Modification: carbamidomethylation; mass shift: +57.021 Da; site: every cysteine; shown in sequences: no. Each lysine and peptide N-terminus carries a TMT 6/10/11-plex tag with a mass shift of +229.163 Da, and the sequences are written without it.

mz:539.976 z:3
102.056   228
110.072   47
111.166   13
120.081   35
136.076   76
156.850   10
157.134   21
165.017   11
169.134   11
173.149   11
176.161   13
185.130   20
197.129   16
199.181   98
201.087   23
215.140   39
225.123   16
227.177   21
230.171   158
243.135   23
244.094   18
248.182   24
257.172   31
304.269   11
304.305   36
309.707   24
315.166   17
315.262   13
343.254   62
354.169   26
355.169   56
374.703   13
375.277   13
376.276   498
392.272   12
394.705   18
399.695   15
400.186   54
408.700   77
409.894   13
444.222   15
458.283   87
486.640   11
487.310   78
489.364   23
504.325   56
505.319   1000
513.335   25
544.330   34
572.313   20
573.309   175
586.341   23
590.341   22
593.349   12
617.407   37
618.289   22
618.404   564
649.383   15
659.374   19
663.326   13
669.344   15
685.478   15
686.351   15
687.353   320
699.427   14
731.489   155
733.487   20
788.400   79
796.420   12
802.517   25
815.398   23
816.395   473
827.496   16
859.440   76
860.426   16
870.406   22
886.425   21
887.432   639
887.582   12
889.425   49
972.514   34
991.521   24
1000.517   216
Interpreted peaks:
376.276	y1+ +K
505.319	y2+ +E
618.404	y3+ +I
309.707	y3++
731.489	y4+ +L
343.254	b1+ +L
458.283	b2+ +D
573.309	b3+ +D
687.353	b4+ +N
816.395	b5+ +E
887.432	b6+ +A
1000.517	b7+ +L
487.310	y2-H2O+
572.313	y8-NH3++
669.344	b4-H2O+
870.406	b6-NH3+
315.262	a1+
788.400	a5+
859.440	a6+
157.134	int AL-CO
185.130	int AL
199.181	int LI-CO
201.087	int EA
215.140	int IE-CO
225.123	int IE-H2O
227.177	int LI
243.135	int IE
244.094	int NE
102.056	imm E
230.171	intact tag
Top candidate: LDDNEALIEK
How sure: very high
Other candidates: none
Mods: only the fixed ones | Calculated mass: 1616.9027 Da | Matched intensity: 80% | Cleavages seen: 9 of 9 | Residues whose order the peaks leave open: none

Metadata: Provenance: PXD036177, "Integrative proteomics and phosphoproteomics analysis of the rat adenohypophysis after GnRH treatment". The sample is from Rattus norvegicus. The sample: material: adenohypophysis; multiplexed conditions: negative control and GnRH (gonadorelin) treated. Peptides were produced with trypsin as the protease. Instrument = Q Exactive HF; fragmentation = HCD.